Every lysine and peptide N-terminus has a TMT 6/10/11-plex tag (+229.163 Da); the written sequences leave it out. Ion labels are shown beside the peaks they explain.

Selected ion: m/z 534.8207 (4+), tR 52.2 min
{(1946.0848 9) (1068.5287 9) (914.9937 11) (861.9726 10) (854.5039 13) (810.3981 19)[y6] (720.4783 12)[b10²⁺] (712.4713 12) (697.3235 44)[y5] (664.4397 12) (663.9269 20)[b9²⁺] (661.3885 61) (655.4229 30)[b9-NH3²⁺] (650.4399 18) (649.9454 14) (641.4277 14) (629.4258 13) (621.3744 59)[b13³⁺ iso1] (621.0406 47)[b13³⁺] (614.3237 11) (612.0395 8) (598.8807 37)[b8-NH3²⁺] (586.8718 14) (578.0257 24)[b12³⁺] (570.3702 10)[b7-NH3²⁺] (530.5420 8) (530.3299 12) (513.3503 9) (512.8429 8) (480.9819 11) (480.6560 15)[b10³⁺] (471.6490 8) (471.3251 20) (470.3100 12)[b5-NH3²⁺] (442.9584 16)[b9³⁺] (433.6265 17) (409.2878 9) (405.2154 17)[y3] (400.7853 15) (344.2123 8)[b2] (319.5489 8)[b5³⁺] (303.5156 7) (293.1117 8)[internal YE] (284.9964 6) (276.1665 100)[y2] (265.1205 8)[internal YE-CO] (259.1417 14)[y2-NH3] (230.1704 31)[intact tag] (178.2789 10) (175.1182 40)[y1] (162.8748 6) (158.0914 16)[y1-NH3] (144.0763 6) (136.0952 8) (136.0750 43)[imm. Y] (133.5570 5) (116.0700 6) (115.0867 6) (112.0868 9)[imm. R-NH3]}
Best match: GGVKRISGLIYEETR (confident)
Monoisotopic mass: 2135.2468 Da | From protein: Histone H4 (H4C1, P62805) | Location: 42-56 | Protein's organism: Homo sapiens | Observed mass: 2135.254 Da | Residues whose order the peaks leave open: G1-G2, V3-R5, I6-L9, Y11-E12

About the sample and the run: Organisms in this study: Homo sapiens and Rattus norvegicus. Proteins were digested with Arg-C. Fragment spectra were generated by HCD and measured on Orbitrap Fusion Lumos.